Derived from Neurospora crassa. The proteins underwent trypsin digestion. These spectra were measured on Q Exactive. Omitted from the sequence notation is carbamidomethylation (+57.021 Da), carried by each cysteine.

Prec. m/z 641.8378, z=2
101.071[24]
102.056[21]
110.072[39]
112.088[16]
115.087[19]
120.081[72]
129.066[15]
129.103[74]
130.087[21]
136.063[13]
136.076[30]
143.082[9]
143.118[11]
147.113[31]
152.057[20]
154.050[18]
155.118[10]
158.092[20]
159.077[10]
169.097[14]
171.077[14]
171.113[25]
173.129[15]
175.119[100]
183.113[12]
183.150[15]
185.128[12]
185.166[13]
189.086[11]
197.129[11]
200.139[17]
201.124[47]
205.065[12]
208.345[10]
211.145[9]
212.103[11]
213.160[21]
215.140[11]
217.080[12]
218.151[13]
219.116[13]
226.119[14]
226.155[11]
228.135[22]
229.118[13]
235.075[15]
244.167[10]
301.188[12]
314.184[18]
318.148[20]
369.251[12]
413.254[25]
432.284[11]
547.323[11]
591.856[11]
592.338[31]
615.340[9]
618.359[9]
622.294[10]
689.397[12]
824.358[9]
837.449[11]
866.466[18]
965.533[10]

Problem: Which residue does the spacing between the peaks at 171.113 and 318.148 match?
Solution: For a gap of 147.035, the match is methionine (M) with oxidation, with residue mass 147.035.

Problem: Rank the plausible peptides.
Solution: LGM(ox)VGFTETLAK
Confidence: 0.99

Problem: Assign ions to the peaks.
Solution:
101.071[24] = n/a
102.056[21] = Imm-E
110.072[39] = n/a
112.088[16] = n/a
115.087[19] = n/a
120.081[72] = Imm-F
129.066[15] = n/a
129.103[74] = y1-H2O
130.087[21] = y1-NH3
136.063[13] = n/a
136.076[30] = n/a
143.082[9] = n/a
143.118[11] = a2
147.113[31] = y1
152.057[20] = n/a
154.050[18] = n/a
155.118[10] = n/a
158.092[20] = n/a
159.077[10] = n/a
169.097[14] = n/a
171.077[14] = n/a
171.113[25] = b2
173.129[15] = n/a
175.119[100] = n/a
183.113[12] = n/a
183.150[15] = n/a
185.128[12] = n/a
185.166[13] = n/a
189.086[11] = n/a
197.129[11] = n/a
200.139[17] = y2-H2O
201.124[47] = y2-NH3
205.065[12] = n/a
208.345[10] = n/a
211.145[9] = n/a
212.103[11] = n/a
213.160[21] = n/a
215.140[11] = n/a
217.080[12] = n/a
218.151[13] = y2
219.116[13] = n/a
226.119[14] = n/a
226.155[11] = n/a
228.135[22] = n/a
229.118[13] = n/a
235.075[15] = n/a
244.167[10] = n/a
301.188[12] = n/a
314.184[18] = n/a
318.148[20] = b3
369.251[12] = n/a
413.254[25] = n/a
432.284[11] = y4
547.323[11] = n/a
591.856[11] = n/a
592.338[31] = n/a
615.340[9] = n/a
618.359[9] = n/a
622.294[10] = n/a
689.397[12] = n/a
824.358[9] = n/a
837.449[11] = n/a
866.466[18] = y8
965.533[10] = y9